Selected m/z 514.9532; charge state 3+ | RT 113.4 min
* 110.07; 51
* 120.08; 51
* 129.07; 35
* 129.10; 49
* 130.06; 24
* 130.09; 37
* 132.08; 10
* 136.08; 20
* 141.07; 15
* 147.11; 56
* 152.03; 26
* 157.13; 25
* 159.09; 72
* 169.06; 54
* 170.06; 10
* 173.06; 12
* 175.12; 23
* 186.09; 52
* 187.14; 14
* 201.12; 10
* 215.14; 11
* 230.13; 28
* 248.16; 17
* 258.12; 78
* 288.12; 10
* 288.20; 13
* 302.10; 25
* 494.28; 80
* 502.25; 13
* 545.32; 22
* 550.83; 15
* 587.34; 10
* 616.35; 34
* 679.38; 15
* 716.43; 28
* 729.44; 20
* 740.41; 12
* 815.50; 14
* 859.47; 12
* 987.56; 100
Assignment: GQWAIPFRPELTK
Posterior probability: 0.99
Modified residues: none; Theoretical neutral mass: 1541.8354 Da; Error: +1.5 ppm; Share of listed intensity explained: 62%; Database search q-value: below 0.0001; Observed mass: 1541.838 Da; Residues whose order the peaks leave open: G1-Q2, W3-A4, P6-R8, P9-L11
Fragment assignments:
- imm. F, 120.08
- y(1)-H2O, 129.10
- y(1)-NH3, 130.09
- y(1), 147.11
- imm. W, 159.09
- b(2)-NH3, 169.06
- b(2), 186.09
- internal LT-CO, 187.14
- internal LT, 215.14
- internal WA-CO, 230.13
- y(2), 248.16
- internal WA, 258.12
- y(8)++, 494.28
- y(9)++, 550.83
- y(5), 587.34
- y(11)++, 679.38
- internal PFRPEL, 740.41
- y(8), 987.56

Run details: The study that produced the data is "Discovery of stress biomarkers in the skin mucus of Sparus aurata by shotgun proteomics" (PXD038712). The biological material was derived from Sparus aurata. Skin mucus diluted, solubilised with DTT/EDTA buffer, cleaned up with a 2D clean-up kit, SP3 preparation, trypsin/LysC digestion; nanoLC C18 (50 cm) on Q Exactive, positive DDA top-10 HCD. Recorded for this sample: material: skin mucus; treatment: hypoxia. Proteolysis: trypsin. The data come from Q Exactive.